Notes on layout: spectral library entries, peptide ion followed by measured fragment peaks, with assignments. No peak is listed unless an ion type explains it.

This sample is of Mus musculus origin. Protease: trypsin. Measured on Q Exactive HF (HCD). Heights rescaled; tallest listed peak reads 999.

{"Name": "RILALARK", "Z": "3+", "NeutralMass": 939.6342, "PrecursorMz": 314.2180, "peakList": [[101.108,85,"K immonium"],[129.102,999,"y1-H2O"],[130.087,417,"y1-NH3"],[147.113,441,"y1"],[242.198,230,"a2"],[244.172,117,"y4 2+"],[270.193,695,"b2"],[286.189,93,"y2-NH3"],[355.282,241,"a3"],[357.227,84,"y3-NH3"],[374.251,889,"y3"],[383.276,853,"b3"],[426.319,315,"a4"],[454.313,742,"b4"],[487.335,612,"y4"],[558.374,319,"y5"]]}
Confidence in the match: confident

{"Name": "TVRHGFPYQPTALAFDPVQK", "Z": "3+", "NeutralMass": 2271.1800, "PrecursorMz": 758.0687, "peakList": [[101.071,198,"Q immonium"],[120.081,128,"F immonium"],[129.102,96,"y1-H2O"],[130.087,73,"y1-NH3"],[136.075,67,"Y immonium"],[147.113,144,"y1"],[171.113,92,"int(PT-CO)"],[173.128,117,"a2"],[181.097,96,"int(PT-H2O)"],[199.108,91,"int(PT)"],[201.123,57,"b2"],[233.128,185,"int(PY-CO)"],[252.134,126,"int(PTA-H2O)"],[257.160,87,"y2-H2O"],[258.143,150,"y2-NH3"],[261.123,134,"int(PY)"],[270.144,120,"int(PTA)"],[275.171,156,"y2"],[325.187,136,"int(PVQ)"],[349.690,208,"b6 2+"],[357.223,78,"b3"],[383.230,88,"int(PTAL)"],[389.180,309,"int(PYQ)"],[398.216,288,"b7 2+"],[454.266,84,"y4-NH3"],[471.292,999,"y4"],[479.748,267,"b8 2+"],[543.777,543,"b9 2+"],[551.304,93,"b5"],[586.322,132,"y5"],[593.824,99,"y11 2+"],[633.822,112,"b11-H2O 2+"],[642.823,63,"b11 2+"],[643.329,63,"b11 2+ iso1"],[669.340,108,"b12-H2O 2+"],[670.374,200,"a6"],[678.344,146,"b12 2+"],[698.372,956,"b6"],[716.359,158,"y6-NH3"],[733.388,247,"y6"],[804.425,430,"y7"],[917.507,218,"y8"],[930.494,156,"a8"],[958.486,380,"b8"],[988.546,198,"y9"],[1058.552,188,"a9"],[1086.546,555,"b9"],[1186.646,558,"y11"]]}
Confidence in the match: confident

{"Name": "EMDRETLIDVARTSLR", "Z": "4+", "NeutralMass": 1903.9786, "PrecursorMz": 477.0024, "peakList": [[102.055,72,"a1"],[104.053,44,"M immonium"],[175.119,146,"y1"],[199.181,55,"int(LI-CO)"],[227.176,40,"int(LI)"],[229.118,47,"int(ID)"],[233.095,36,"a2"],[243.080,48,"b2-H2O"],[352.214,70,"y6 2+"],[358.107,34,"b3-H2O"],[372.653,33,"b6-H2O 2+"],[401.748,622,"y7 2+"],[459.261,999,"y8 2+"],[510.632,50,"y13 3+"],[510.963,54,"y13 3+ iso1"],[514.207,105,"b4-H2O"],[515.803,863,"y9 2+"],[548.971,126,"y14 3+"],[549.306,193,"y14 3+ iso1"],[572.347,232,"y10 2+"],[592.652,88,"y15 3+"],[622.873,41,"y11 2+"],[643.251,136,"b5-H2O"],[686.393,102,"y6-NH3"],[744.294,229,"b6-H2O"],[762.309,33,"b6"],[900.487,52,"y8-NH3"]]}
Confidence in the match: confident

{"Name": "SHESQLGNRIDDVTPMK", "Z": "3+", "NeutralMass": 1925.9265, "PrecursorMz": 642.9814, "peakList": [[101.071,44,"Q immonium"],[110.072,162,"H immonium"],[129.102,283,"y1-H2O"],[130.086,205,"y1-NH3"],[147.113,446,"y1"],[173.128,432,"int(VT-CO)"],[197.105,99,"a2"],[201.106,87,"int(PM-CO)"],[201.123,93,"int(VT)"],[207.088,53,"b2-H2O"],[216.097,51,"int(SQ)"],[225.098,999,"b2"],[229.101,91,"int(PM)"],[278.154,122,"y2"],[336.131,64,"b3-H2O"],[354.140,257,"b3"],[375.206,597,"y3"],[476.255,73,"y4"],[505.245,45,"b9 2+"],[569.231,52,"b5"],[575.319,104,"y5"],[613.970,185,"y16 3+"],[636.983,75,"parent-H2O 3+"],[637.311,109,"parent-NH3 3+"],[673.316,62,"y6-NH3"],[676.813,308,"b12 2+"],[690.350,59,"y6"],[726.351,164,"b13 2+"],[767.864,144,"b14-H2O 2+"],[768.368,152,"b14-H2O 2+ iso1"],[776.865,161,"b14 2+"],[787.404,279,"y14 2+"],[825.391,43,"b15 2+"],[842.924,107,"y15-H2O 2+"],[843.414,94,"y15-NH3 2+"],[851.924,479,"y15 2+"]]}
Confidence in the match: confident

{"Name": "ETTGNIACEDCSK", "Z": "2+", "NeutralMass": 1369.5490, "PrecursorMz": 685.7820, "peakList": [[102.055,41,"a1"],[129.103,63,"y1-H2O"],[130.087,56,"y1-NH3"],[147.113,98,"y1"],[159.076,58,"int(TG)"],[172.072,35,"int(GN)"],[203.103,159,"a2"],[213.088,128,"b2-H2O"],[231.099,92,"b2"],[234.145,110,"y2"],[273.119,252,"int(TGN)"],[304.095,30,"int(ACE)"],[314.137,81,"b3-H2O"],[337.155,164,"y3"],[371.157,66,"b4-H2O"],[419.121,41,"int(ACED)"],[452.179,152,"y4"],[485.199,109,"b5-H2O"],[581.230,90,"y5"],[598.284,148,"b6-H2O"],[737.258,79,"y7-H2O"],[755.269,999,"y7"],[868.355,315,"y8"],[982.395,121,"y9"],[1022.387,41,"y10-NH3"],[1039.415,229,"y10"],[1140.469,201,"y11"]]}
Confidence in the match: confident